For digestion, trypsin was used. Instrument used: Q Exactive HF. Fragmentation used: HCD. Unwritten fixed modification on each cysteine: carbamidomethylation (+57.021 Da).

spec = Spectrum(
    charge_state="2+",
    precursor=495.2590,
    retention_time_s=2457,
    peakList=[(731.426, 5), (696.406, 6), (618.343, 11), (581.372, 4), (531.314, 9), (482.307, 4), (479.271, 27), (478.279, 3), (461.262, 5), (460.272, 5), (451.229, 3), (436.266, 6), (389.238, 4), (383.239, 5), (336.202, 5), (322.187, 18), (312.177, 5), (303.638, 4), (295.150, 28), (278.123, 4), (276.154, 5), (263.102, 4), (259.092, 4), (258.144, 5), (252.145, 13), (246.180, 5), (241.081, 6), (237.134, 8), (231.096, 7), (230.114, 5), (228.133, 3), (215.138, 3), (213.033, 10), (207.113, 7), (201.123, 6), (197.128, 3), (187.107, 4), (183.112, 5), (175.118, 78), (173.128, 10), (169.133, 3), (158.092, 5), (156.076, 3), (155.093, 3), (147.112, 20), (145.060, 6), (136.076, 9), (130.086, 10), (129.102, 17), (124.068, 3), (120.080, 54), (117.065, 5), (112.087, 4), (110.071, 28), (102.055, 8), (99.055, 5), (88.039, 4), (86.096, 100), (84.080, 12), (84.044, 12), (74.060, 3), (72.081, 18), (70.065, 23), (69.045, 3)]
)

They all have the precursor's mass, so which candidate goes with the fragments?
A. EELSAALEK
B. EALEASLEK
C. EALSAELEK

Answer: A, EELSAALEK. The b and y ion matches total 8 for A, 3 for B and 3 for C.

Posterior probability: 99%
What each peak is: 147.112 = y1 +K, 276.154 = y2 +E, 389.238 = y3 +L, 460.272 = y4 +A, 531.314 = y5 +A, 618.343 = y6 +S, 731.426 = y7 +L, 259.092 = b2 +EE, 129.102 = y1-H2O, 130.086 = y1-NH3, 258.144 = y2-H2O, 241.081 = b2-H2O, 102.055 = a1, 231.096 = a2, 230.114 = internal SAA, 84.044 = imm E-H2O, 84.080 = imm K-NH3, 86.096 = imm L/I